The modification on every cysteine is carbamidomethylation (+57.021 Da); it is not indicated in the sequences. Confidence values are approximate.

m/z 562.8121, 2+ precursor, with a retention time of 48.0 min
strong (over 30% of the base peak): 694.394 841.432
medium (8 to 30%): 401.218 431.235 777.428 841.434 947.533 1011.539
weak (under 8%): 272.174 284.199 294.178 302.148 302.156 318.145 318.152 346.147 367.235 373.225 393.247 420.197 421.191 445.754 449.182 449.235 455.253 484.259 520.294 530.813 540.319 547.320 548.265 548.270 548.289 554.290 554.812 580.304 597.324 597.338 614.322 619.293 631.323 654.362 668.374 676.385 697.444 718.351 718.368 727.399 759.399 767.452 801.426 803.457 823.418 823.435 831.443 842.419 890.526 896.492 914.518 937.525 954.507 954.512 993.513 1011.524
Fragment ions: y2 at 294.178; y3 at 393.247; y4 at 540.319; y5 at 597.338; y6 at 694.394; y7 at 841.432; y8 at 954.512; y9 at 1011.539; b3 at 284.199; b4 at 431.235; b8 at 831.443; y5-NH3 at 580.304; y7-CH4SO at 777.428; y9-CH4SO at 947.533; b4-CH4SO at 367.235; b7-CH4SO at 668.374; b9-CH4SO at 914.518; parent-CH4SO²⁺ at 530.813; parent-NH3²⁺ at 554.290; internal PGF at 302.148; internal PGFV at 401.218; internal PGFVF at 548.289
Top candidate: IGIM[+15.9949]PGFVFK - 0.99
Calculated monoisotopic mass: 1123.6100 Da
Precursor error: -0.3 ppm
Source protein: Succinate--CoA ligase [ADP-forming] subunit alpha (sucD, A0A3M7LBH3)
Location: 135-144
Organism: Chryseobacterium nematophagum
Neutral mass: 1123.610 Da
Order not fixed by the main ion series: F9-K10

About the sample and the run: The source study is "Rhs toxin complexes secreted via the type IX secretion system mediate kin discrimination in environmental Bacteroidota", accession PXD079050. Derived from Chryseobacterium nematophagum. Sample details: material: culture supernatant (secreted proteins); time: overnight culture; extract: TCA precipitation. The enzyme used for digestion was trypsin. Mass spectrometer: timsTOF HT.